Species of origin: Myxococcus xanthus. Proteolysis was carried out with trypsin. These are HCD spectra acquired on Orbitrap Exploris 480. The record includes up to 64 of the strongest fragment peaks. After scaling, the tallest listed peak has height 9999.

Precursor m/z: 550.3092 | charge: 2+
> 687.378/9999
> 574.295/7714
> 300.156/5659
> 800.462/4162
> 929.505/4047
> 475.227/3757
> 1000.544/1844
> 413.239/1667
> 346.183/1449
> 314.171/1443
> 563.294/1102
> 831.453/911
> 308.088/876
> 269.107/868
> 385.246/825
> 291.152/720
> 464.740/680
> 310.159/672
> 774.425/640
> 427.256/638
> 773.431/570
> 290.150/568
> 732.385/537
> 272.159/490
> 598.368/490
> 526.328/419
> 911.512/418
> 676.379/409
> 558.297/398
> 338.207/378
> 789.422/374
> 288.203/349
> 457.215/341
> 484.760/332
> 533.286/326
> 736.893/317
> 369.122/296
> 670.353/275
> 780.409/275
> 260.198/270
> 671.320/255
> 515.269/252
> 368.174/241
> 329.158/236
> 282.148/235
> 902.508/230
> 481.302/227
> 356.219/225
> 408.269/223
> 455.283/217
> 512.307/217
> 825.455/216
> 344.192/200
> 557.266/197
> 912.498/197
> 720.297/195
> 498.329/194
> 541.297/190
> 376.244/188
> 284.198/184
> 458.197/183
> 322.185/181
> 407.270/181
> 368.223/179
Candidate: VAEILVENGR
ID confidence: 0.99
Calculated mass: 1098.6033 Da
Share of listed intensity explained: 75%
Bond coverage: 7 of 9
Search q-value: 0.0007
Observed mass: 1098.604 Da
Order not shown by the fragments: N8-R10
Interpreted peaks: {"y3": 346.183, "y4": 475.227, "y5": 574.295, "y6": 687.378, "y6++": 344.192, "y7": 800.462, "y8": 929.505, "y9": 1000.544, "b3": 300.156, "b4": 413.239, "b5": 526.328, "y3-NH3": 329.158, "y4-H2O": 457.215, "y4-NH3": 458.197, "y5-NH3": 557.266, "y6-NH3": 670.353, "b3-H2O": 282.148, "a3": 272.159, "a4": 385.246, "a5": 498.329, "internal AEI": 314.171, "internal EIL-H2O": 338.207, "internal EIL": 356.219, "internal AEIL": 427.256, "internal EILV": 455.283}